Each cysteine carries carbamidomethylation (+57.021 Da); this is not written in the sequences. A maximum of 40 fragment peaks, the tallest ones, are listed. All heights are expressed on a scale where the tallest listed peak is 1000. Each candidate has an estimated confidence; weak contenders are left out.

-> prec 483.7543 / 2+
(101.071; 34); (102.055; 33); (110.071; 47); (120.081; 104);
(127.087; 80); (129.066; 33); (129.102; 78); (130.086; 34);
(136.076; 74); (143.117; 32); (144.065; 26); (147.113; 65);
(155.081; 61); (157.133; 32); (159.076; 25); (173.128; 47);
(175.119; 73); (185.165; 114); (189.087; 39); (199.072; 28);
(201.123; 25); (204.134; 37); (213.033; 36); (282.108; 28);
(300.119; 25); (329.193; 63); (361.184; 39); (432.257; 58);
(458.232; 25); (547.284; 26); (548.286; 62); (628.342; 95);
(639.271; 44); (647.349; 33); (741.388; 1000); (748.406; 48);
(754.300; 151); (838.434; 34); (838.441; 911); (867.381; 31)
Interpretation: AGPP[+15.9949]GLEGPR
Posterior probability: 0.90
Error: +1.0 ppm
Backbone bonds with an ion: 6 of 9
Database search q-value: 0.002
From protein: Collagen alpha-5(IV) chain isoform X1 (col4a5, A0AC58FXL4)
Position in protein: 1257-1266
Observed mass: 965.494 Da
Order taken from the database: A1-G2, G5-L6, G8-P9
Peak assignments: y1 at 175.119, y3 at 329.193, y4 at 458.232, y6 at 628.342, y7 at 741.388, y8 at 838.441, b2 at 129.066, a2 at 101.071, internal GP-CO at 127.087, internal GP at 155.081, E immonium at 102.055

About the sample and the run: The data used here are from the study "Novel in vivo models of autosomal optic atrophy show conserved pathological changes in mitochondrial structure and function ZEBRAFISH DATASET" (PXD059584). The origin of the sample is Danio rerio. The proteins were cleaved with trypsin. Acquisition was done on Q Exactive. These are deconvoluted peaks, so an ion of higher charge, the precursor included, can appear at its 1+ m/z.